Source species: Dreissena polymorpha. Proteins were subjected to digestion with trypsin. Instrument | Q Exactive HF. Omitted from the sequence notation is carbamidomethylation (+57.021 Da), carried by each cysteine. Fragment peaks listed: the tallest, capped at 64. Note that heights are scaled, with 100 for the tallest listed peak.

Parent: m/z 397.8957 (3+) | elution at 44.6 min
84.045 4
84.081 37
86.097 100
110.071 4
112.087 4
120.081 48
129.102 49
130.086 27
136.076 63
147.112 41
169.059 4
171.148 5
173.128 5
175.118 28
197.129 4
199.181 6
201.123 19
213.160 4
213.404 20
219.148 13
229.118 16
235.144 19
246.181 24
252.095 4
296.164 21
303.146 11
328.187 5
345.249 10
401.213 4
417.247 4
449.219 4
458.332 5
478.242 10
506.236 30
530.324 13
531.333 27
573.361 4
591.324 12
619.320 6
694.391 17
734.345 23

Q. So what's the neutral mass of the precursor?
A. A neutral mass of 1190.665 Da follows from (m/z − 1.00728) × 3.

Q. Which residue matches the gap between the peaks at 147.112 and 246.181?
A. Here the gap is 99.069, a match for valine (V) with its residue mass of 99.068.

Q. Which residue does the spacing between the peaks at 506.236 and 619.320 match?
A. A difference of 113.084 is observed; it matches leucine or isoleucine (L/I), residue mass 113.084.

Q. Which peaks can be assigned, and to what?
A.
mz,ion
147.112,y1
246.181,y2
345.249,y3
173.128,y3(2+)
458.332,y4
573.361,y5
506.236,b4
619.320,b5
734.345,b6
129.102,y1-H2O
130.086,y1-NH3
303.146,b2-NH3
478.242,a4
591.324,a5
201.123,int LD-CO
213.160,int LV
229.118,int LD
328.187,int DLV
84.045,imm E-H2O
84.081,imm K-NH3
86.097,imm L/I
112.087,imm R-NH3
136.076,imm Y

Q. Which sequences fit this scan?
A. YREGLDLVVK
How sure: high, 99%

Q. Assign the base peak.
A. The signal at m/z 86.097 corresponds to imm L/I, namely the immonium ion of leucine or isoleucine.

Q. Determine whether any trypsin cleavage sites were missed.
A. The missed-cleavage count is 1, with no cut after R2.

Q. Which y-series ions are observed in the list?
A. y1, y2, y3, y4 and y5.